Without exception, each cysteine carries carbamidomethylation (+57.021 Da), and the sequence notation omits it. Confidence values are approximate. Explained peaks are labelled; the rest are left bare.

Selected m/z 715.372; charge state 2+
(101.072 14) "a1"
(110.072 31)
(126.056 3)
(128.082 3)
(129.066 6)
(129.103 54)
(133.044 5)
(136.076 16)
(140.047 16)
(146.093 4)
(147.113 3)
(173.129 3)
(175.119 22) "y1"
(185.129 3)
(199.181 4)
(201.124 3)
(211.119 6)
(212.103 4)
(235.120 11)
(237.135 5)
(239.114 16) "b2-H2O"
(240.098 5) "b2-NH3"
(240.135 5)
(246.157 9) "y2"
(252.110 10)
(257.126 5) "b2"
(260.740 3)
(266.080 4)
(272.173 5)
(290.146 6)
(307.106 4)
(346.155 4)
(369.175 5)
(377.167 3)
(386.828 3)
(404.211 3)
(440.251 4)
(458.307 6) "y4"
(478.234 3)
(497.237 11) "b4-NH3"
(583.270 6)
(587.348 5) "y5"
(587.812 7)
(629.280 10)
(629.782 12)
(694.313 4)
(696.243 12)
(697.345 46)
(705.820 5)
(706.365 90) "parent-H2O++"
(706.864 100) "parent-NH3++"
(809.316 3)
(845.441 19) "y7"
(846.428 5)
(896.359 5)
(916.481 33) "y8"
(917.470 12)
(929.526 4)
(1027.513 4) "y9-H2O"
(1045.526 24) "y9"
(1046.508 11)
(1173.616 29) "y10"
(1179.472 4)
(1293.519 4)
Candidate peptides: {"QQKEAEEELVAR": "99%"}
Modified residues: none; Monoisotopic mass: 1428.7209 Da; Source protein: CEP250 coiled coil domain-containing protein (NEMVEDRAFT_v1g165346, A7S1K9); Organism: Nematostella vectensis; Measured neutral mass: 1428.729 Da; Order taken from the database: L9-V10

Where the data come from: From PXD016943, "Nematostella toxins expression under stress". Sample: Nematostella vectensis. Proteins were cut into peptides with trypsin. Recorded with HCD fragmentation (instrument: Q Exactive).